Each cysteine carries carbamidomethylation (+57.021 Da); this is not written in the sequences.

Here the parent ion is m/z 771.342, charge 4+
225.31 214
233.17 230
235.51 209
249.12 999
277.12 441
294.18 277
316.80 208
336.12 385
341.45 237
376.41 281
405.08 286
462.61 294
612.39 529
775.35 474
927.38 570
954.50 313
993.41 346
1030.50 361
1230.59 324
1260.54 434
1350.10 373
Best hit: FEGYDLSDIM(ox)QGFGFVEENLTECTHK - 60%
Observed mass: 3081.339 Da
Explained peaks: 775.35 -> y6 | 1260.54 -> y10 | 277.12 -> b2 | 927.38 -> b8 | 249.12 -> a2 | 336.12 -> internal GYD

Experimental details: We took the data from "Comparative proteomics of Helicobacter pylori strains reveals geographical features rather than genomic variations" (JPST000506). Experimental condition: organism: Helicobacter pylori. Proteins were subjected to digestion with trypsin.